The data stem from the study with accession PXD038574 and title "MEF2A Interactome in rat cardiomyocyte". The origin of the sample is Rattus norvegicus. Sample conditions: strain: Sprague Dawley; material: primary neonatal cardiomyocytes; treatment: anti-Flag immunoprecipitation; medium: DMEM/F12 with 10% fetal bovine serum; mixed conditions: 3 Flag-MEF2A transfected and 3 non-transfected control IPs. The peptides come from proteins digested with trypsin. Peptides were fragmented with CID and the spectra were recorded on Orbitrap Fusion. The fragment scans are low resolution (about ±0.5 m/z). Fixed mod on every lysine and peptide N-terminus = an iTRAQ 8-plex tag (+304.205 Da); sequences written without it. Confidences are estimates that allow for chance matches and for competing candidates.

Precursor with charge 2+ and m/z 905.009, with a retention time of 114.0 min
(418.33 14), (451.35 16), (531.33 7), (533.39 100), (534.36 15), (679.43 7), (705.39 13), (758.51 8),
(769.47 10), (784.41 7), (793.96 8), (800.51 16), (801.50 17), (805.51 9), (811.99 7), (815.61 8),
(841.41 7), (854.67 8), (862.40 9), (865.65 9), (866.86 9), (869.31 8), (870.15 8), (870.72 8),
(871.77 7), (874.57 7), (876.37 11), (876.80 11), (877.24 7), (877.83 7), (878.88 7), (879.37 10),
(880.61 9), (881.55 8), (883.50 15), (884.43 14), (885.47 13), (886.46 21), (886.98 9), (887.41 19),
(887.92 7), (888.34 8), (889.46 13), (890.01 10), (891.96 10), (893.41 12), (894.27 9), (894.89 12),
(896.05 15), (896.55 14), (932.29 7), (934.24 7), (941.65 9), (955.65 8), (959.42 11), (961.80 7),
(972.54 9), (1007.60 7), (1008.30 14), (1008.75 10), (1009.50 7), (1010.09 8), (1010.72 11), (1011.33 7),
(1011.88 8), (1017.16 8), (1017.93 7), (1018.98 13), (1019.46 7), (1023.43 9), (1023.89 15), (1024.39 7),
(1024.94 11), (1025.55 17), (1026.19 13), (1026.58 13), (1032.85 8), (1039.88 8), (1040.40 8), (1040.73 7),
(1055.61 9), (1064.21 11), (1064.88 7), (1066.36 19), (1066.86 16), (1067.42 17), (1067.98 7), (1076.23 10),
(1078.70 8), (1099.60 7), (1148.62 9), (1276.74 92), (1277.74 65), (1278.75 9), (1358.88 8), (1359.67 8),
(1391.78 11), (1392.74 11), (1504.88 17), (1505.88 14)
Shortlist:
1. LDPGAIMEQVK 85%
Modified residues: only the fixed ones
Elemental formula: C66[13C]14H137N19[15N]2O23S
Calculated mass: 1808.0327 Da
Explained intensity: 28%
Bond coverage: 4 of 10
Source protein: Mitochondrial import inner membrane translocase subunit Tim13 (Timm13, P62076)
Residues: 17-27
Precursor neutral mass: 1808.003 Da
Stretches of unproven order: P3-A5, I6-V10
Peak annotations:
451.35 y1
1276.74 y9
1391.78 y10
418.33 b1
533.39 b2
758.51 b5
1358.88 b10
896.05 p-H2O²⁺
534.36 b2+i
1277.74 y9+i
1392.74 y10+i